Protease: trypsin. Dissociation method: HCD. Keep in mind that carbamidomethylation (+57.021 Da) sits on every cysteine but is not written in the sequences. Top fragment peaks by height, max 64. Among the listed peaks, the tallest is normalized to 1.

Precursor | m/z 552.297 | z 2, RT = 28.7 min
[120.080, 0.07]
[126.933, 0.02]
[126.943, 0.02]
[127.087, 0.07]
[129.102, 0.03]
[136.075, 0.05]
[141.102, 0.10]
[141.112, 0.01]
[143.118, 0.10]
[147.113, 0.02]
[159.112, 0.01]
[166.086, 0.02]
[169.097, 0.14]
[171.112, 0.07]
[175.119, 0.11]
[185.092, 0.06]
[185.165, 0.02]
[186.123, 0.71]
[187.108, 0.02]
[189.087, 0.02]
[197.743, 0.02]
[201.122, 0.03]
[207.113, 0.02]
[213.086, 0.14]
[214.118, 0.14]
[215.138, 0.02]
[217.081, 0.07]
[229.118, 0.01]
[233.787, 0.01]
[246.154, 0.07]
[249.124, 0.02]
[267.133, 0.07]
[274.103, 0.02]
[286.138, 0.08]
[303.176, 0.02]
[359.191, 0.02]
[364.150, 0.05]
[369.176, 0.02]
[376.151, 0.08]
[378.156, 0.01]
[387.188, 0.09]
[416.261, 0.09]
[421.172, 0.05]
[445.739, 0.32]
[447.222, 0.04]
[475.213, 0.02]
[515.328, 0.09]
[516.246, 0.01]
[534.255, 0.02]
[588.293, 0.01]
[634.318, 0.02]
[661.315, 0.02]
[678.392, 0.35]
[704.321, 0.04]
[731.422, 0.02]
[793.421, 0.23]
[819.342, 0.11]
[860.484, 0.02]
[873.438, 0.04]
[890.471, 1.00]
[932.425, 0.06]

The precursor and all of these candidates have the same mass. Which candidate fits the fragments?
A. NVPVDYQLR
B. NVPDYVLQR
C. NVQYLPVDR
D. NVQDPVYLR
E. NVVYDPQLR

NVPDYVLQR, labeled B.

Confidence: 0.99
Marked peaks:
| m/z | ion |
|---|---|
| 890.471 | y7 |
| 186.123 | a2 |
| 678.392 | y5 |
| 445.739 | y7 2+ |
| 793.421 | y6 |
| 213.086 | internal-PD |
| 214.118 | b2 |
| 175.119 | y1 |
| 515.328 | y4 |
| 416.261 | y3 |
| 376.151 | internal-PDY |
| 185.092 | internal-PD-CO |
| 136.075 | Imm-Y |
| 873.438 | y7-NH3 |
| 303.176 | y2 |